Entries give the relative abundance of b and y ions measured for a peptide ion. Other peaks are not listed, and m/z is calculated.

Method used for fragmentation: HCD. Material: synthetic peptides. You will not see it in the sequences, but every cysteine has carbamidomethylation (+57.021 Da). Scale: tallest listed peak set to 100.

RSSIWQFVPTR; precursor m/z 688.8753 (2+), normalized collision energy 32
pic 175.119 intensité 100 [y1]; pic 244.140 intensité 7 [b2]; pic 276.167 intensité 3 [y2]; pic 315.672 intensité 3 [b5++]; pic 331.172 intensité 2 [b3]; pic 373.219 intensité 50 [y3]
pic 379.701 intensité 12 [b6++]; pic 444.257 intensité 10 [b4]; pic 453.235 intensité 6 [b7++]; pic 472.288 intensité 13 [y4]; pic 619.356 intensité 21 [y5]; pic 630.336 intensité 15 [b5]
pic 747.415 intensité 18 [y6]; pic 758.394 intensité 35 [b6]; pic 905.463 intensité 40 [b7]; pic 933.494 intensité 28 [y7]; pic 1004.531 intensité 90 [b8]; pic 1046.578 intensité 11 [y8]
pic 1133.610 intensité 17 [y9]; pic 1202.632 intensité 28 [b10]; pic 1220.642 intensité 46 [y10]

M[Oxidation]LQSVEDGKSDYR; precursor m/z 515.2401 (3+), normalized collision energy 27
pic 175.119 intensité 3 [y1]; pic 261.127 intensité 20 [b2]; pic 334.672 intensité 3 [y5++]; pic 338.182 intensité 100 [y2]; pic 363.182 intensité 39 [y6++]; pic 389.185 intensité 20 [b3]
pic 420.696 intensité 13 [y7++]; pic 453.209 intensité 3 [y3]; pic 476.217 intensité 15 [b4]; pic 485.217 intensité 19 [y8++]; pic 502.740 intensité 1 [b9++]; pic 534.751 intensité 14 [y9++]
pic 540.241 intensité 24 [y4]; pic 575.286 intensité 1 [b5]; pic 578.267 intensité 67 [y10++]; pic 603.769 intensité 8 [b11++]; pic 642.297 intensité 66 [y11++]; pic 668.336 intensité 2 [y5]
pic 698.839 intensité 18 [y12++]; pic 704.328 intensité 16 [b6]; pic 725.358 intensité 8 [y6]; pic 819.355 intensité 5 [b7]; pic 840.385 intensité 6 [y7]; pic 969.427 intensité 7 [y8]
pic 1068.496 intensité 2 [y9]; pic 1155.528 intensité 2 [y10]

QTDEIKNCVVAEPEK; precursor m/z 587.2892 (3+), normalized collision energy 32
pic 147.113 intensité 20 [y1]; pic 230.114 intensité 5 [b2]; pic 276.155 intensité 4 [y2]; pic 336.682 intensité 4 [y6++]; pic 373.208 intensité 100 [y3]; pic 415.206 intensité 6 [b7++]
pic 466.231 intensité 2 [y8++]; pic 495.221 intensité 3 [b8++]; pic 502.251 intensité 16 [y4]; pic 573.288 intensité 53 [y5]; pic 587.300 intensité 45 [y10++]; pic 643.842 intensité 14 [y11++]
pic 672.356 intensité 97 [y6]; pic 708.364 intensité 5 [y12++]; pic 765.877 intensité 18 [y13++]; pic 771.425 intensité 18 [y7]; pic 816.401 intensité 6 [y14++]; pic 829.405 intensité 6 [b7]
pic 931.455 intensité 12 [y8]; pic 1045.498 intensité 12 [y9]; pic 1173.593 intensité 3 [y10]

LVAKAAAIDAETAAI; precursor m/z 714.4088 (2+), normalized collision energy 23
pic 132.102 intensité 10 [y1]; pic 203.139 intensité 42 [y2]; pic 213.160 intensité 12 [b2]; pic 274.176 intensité 12 [y3]; pic 284.197 intensité 5 [b3]; pic 375.224 intensité 16 [y4]
pic 412.292 intensité 4 [b4]; pic 427.261 intensité 6 [b9++]; pic 462.779 intensité 20 [b10++]; pic 483.329 intensité 5 [b5]; pic 504.266 intensité 5 [y5]; pic 527.301 intensité 50 [b11++]
pic 554.366 intensité 21 [b6]; pic 577.824 intensité 100 [b12++]; pic 608.333 intensité 2 [y13++]; pic 613.343 intensité 78 [b13++]; pic 625.403 intensité 23 [b7]; pic 648.862 intensité 77 [b14++]
pic 657.867 intensité 1 [y14++]; pic 690.330 intensité 9 [y7]; pic 738.487 intensité 54 [b8]; pic 803.415 intensité 3 [y8]; pic 853.514 intensité 13 [b9]; pic 874.452 intensité 2 [y9]
pic 924.551 intensité 13 [b10]; pic 945.489 intensité 1 [y10]; pic 1053.594 intensité 23 [b11]; pic 1144.621 intensité 1 [y12]; pic 1154.642 intensité 14 [b12]; pic 1215.658 intensité 4 [y13]
pic 1225.679 intensité 17 [b13]; pic 1296.716 intensité 7 [b14]

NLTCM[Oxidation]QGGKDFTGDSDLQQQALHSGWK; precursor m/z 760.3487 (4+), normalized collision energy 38
pic 147.113 intensité 43 [y1]; pic 228.134 intensité 71 [b2]; pic 243.134 intensité 7 [y6+++]; pic 329.182 intensité 16 [b3]; pic 333.192 intensité 20 [y2]; pic 390.214 intensité 33 [y3]
pic 477.246 intensité 89 [y4]; pic 591.804 intensité 8 [y10++]; pic 614.305 intensité 100 [y5]; pic 727.389 intensité 50 [y6]; pic 798.426 intensité 83 [y7]; pic 926.484 intensité 35 [y8]
pic 1054.543 intensité 29 [y9]

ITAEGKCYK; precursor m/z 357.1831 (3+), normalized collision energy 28
pic 147.113 intensité 28 [y1]; pic 215.139 intensité 10 [b2]; pic 310.176 intensité 16 [y2]; pic 328.165 intensité 20 [y5++]; pic 392.687 intensité 24 [y6++]; pic 428.205 intensité 63 [y7++]
pic 470.207 intensité 44 [y3]; pic 478.729 intensité 85 [y8++]; pic 598.302 intensité 10 [y4]; pic 655.323 intensité 100 [y5]; pic 784.366 intensité 87 [y6]; pic 855.403 intensité 17 [y7]

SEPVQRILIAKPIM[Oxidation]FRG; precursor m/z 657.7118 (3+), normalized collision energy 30
pic 217.082 intensité 34 [b2]; pic 368.694 intensité 24 [y6++]; pic 405.727 intensité 6 [b7++]; pic 432.742 intensité 12 [y7++]; pic 462.269 intensité 9 [b8++]; pic 468.260 intensité 7 [y8++]
pic 526.244 intensité 4 [y4]; pic 639.328 intensité 6 [y5]; pic 736.381 intensité 100 [y6]; pic 779.966 intensité 6 [y13++]; pic 810.447 intensité 5 [b7]; pic 864.476 intensité 13 [y7]
pic 878.027 intensité 78 [y15++]; pic 923.531 intensité 15 [b8]; pic 935.513 intensité 9 [y8]; pic 1036.615 intensité 13 [b9]; pic 1048.597 intensité 5 [y9]; pic 1107.652 intensité 28 [b10]
pic 1235.747 intensité 10 [b11]

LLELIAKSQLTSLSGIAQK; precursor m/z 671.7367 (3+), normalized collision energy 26
pic 147.113 intensité 10 [y1]; pic 227.175 intensité 54 [b2]; pic 275.171 intensité 3 [y2]; pic 346.208 intensité 9 [y3]; pic 356.218 intensité 30 [b3]; pic 452.759 intensité 4 [y9++]
pic 459.293 intensité 2 [y4]; pic 469.302 intensité 24 [b4]; pic 516.314 intensité 20 [y5]; pic 555.350 intensité 4 [b10++]; pic 582.386 intensité 9 [b5]; pic 603.346 intensité 49 [y6]
pic 605.874 intensité 8 [b11++]; pic 653.423 intensité 6 [b6]; pic 680.893 intensité 10 [y13++]; pic 716.412 intensité 55 [y14++]; pic 716.430 intensité 55 [y7]; pic 772.954 intensité 44 [y15++]
pic 803.462 intensité 39 [y8]; pic 829.496 intensité 39 [y16++]; pic 894.017 intensité 100 [y17++]; pic 904.510 intensité 26 [y9]; pic 950.559 intensité 12 [y18++]; pic 996.609 intensité 9 [b9]
pic 1017.594 intensité 3 [y10]; pic 1109.693 intensité 6 [b10]; pic 1232.684 intensité 6 [y12]

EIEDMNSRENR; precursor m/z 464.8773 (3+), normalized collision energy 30
pic 175.119 intensité 4 [y1]; pic 243.134 intensité 2 [b2]; pic 287.656 intensité 1 [y4++]; pic 289.162 intensité 11 [y2]; pic 331.172 intensité 6 [y5++]; pic 388.194 intensité 15 [y6++]
pic 418.204 intensité 2 [y3]; pic 453.714 intensité 45 [y7++]; pic 511.228 intensité 56 [y8++]; pic 575.749 intensité 100 [y9++]; pic 632.291 intensité 4 [y10++]

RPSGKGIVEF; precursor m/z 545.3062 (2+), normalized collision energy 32
pic 166.086 intensité 47 [y1]; pic 254.161 intensité 7 [b2]; pic 292.169 intensité 4 [b6++]; pic 295.129 intensité 19 [y2]; pic 341.193 intensité 3 [b3]; pic 348.711 intensité 20 [b7++]
pic 394.197 intensité 8 [y3]; pic 398.245 intensité 42 [b8++]; pic 462.767 intensité 74 [b9++]; pic 467.256 intensité 3 [y9++]; pic 526.310 intensité 29 [b5]; pic 583.331 intensité 24 [b6]
pic 696.415 intensité 82 [b7]; pic 795.484 intensité 100 [b8]; pic 924.526 intensité 20 [b9]; pic 933.504 intensité 9 [y9]

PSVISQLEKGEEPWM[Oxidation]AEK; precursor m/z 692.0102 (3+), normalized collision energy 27
pic 147.113 intensité 12 [y1]; pic 185.092 intensité 60 [b2]; pic 276.155 intensité 7 [y2]; pic 284.160 intensité 57 [b3]; pic 347.193 intensité 13 [y3]; pic 389.184 intensité 13 [y6++]
pic 397.245 intensité 21 [b4]; pic 484.277 intensité 4 [b5]; pic 494.228 intensité 8 [y4]; pic 520.293 intensité 5 [b10++]; pic 546.737 intensité 1 [y9++]; pic 584.814 intensité 12 [b11++]
pic 610.784 intensité 19 [y10++]; pic 612.335 intensité 10 [b6]; pic 649.335 intensité 20 [b12++]; pic 675.306 intensité 9 [y11++]; pic 680.307 intensité 5 [y5]; pic 697.862 intensité 2 [b13++]
pic 725.419 intensité 8 [b7]; pic 731.848 intensité 16 [y12++]; pic 777.360 intensité 47 [y6]; pic 790.901 intensité 2 [b14++]; pic 795.877 intensité 12 [y13++]; pic 839.393 intensité 89 [y14++]
pic 854.462 intensité 9 [b8]; pic 864.419 intensité 16 [b15++]; pic 895.935 intensité 84 [y15++]; pic 899.938 intensité 2 [b16++]; pic 906.403 intensité 11 [y7]; pic 945.469 intensité 59 [y16++]
pic 964.459 intensité 3 [b17++]; pic 982.557 intensité 2 [b9]; pic 988.985 intensité 100 [y17++]; pic 1035.445 intensité 6 [y8]; pic 1092.467 intensité 32 [y9]; pic 1168.621 intensité 1 [b11]
pic 1220.562 intensité 11 [y10]; pic 1297.663 intensité 5 [b12]; pic 1349.604 intensité 5 [y11]; pic 1462.688 intensité 3 [y12]; pic 1677.779 intensité 1 [y14]